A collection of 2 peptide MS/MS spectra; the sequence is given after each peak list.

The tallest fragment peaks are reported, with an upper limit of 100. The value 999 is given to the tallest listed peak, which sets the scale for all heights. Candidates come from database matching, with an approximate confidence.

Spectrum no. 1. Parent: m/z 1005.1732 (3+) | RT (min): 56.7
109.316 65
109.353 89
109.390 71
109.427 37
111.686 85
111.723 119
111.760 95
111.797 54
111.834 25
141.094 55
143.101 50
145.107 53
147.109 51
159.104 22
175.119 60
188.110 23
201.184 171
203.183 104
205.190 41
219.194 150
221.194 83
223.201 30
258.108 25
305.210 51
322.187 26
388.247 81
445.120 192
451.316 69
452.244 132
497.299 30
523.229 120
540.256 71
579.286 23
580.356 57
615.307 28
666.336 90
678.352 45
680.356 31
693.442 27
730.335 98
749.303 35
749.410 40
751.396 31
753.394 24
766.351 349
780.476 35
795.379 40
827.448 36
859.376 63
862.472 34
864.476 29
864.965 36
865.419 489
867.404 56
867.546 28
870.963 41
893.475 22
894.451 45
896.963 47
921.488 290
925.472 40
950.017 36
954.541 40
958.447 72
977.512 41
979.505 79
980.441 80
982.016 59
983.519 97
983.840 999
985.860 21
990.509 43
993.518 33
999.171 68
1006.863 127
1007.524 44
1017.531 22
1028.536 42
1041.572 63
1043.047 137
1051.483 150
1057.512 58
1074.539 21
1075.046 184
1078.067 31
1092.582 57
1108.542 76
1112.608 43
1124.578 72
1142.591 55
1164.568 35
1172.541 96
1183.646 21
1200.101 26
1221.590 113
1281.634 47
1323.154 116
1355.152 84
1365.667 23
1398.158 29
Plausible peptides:
  (itraq8)-M(ox)YDEVVDTSK(itraq8)GIADVPEW(diox)FR - high
Molecular formula: C120[13C]14H205N31[15N]2O43S
Calculated monoisotopic mass: 3012.5000 Da
Precursor error: -0.7 ppm
Assigned peaks: {"parent-CH4SO+++": 983.840, "y6": 865.419, "y5": 766.351, "y13++": 921.488, "b14++": 1075.046, "y8": 1051.483, "b1": 452.244, "y3-NH3": 523.229, "y10": 1221.590, "b3": 730.335, "b7": 1172.541, "b3-CH4SO": 666.336, "y7": 980.441, "b7-CH4SO": 1108.542, "b15++": 1124.578, "b5": 958.447, "y3": 540.256, "parent-H2O+++": 999.171, "b4": 859.376, "y1": 175.119, "b12++": 982.016, "b6": 1057.512, "y17++": 1142.591, "whole tag": 305.210, "b10++": 896.963, "y19++": 1281.634, "b5-CH4SO": 894.451, "y15++": 1028.536, "y12++": 870.963, "b4-CH4SO": 795.379, "b11++": 925.472, "y11++": 827.448, "y9": 1164.568, "b6-CH4SO": 993.518, "y16++": 1078.067, "b2": 615.307, "y18++": 1200.101, "y2": 322.187, "b13++": 1017.531}

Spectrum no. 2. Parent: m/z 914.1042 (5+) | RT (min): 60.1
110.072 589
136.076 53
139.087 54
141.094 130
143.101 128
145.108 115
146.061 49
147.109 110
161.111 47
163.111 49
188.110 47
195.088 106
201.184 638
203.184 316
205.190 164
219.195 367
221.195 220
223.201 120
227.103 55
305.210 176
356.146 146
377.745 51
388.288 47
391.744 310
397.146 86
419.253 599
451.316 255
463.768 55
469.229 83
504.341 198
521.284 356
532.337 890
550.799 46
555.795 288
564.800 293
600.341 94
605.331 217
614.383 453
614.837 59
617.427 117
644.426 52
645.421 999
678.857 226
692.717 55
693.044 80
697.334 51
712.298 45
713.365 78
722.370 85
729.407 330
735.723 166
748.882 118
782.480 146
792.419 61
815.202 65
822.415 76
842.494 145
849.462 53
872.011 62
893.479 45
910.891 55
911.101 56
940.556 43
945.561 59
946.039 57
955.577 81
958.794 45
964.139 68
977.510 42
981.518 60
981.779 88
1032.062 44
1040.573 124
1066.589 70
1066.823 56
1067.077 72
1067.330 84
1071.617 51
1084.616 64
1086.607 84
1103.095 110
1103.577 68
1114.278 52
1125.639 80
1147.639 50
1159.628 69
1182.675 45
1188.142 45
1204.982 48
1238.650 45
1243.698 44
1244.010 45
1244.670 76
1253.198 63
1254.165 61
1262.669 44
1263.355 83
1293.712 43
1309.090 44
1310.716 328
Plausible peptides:
  (itraq8)-NIIHGSDSVESAEK(itraq8)EIGLWFK(itraq8)PEELIDYK(itraq8) isolated at M+3 - very high
Molecular formula: C180[13C]28H328N48[15N]4O61
Calculated monoisotopic mass: 4562.4983 Da
Assigned peaks: {"b3": 645.421, "b2": 532.337, "b1": 419.253, "Imm-H": 110.072, "y2": 614.383, "b7++": 521.284, "y3": 729.407, "y8": 1310.716, "b4++": 391.744, "b8++": 564.800, "b8-H2O++": 555.795, "y1": 451.316, "b10++": 678.857, "b9-H2O++": 605.331, "a2": 504.341, "whole tag": 305.210, "b15+++": 735.723, "b4": 782.480, "int. PEE": 356.146, "y4": 842.494, "b12-H2O++": 748.882, "a3": 617.427, "b15++": 1103.095, "int. HG": 195.088, "int. HGSD": 397.146, "b11++": 722.370, "y12-NH3++": 1086.607, "int. PEEL": 469.229, "y5": 955.577, "b14+++ M+1": 693.044, "b11-H2O++": 713.365, "b18++": 1244.670, "b13++": 822.415, "y6-H2O": 1066.589, "b16++": 1159.628, "y6": 1084.616, "y9++": 872.011, "b17+++": 792.419, "y10++": 945.561, "b14+++": 692.717, "int. PE": 227.103, "b6++": 463.768, "Imm-Y": 136.076, "int. PEELID": 697.334, "b17++": 1188.142, "y8-NH3": 1293.712}

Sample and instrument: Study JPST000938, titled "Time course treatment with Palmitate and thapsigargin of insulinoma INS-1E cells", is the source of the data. Organism: Rattus rattus. The peptides result from digestion with trypsin. Fragmentation was carried out by HCD, with LTQ Orbitrap Velos as the instrument.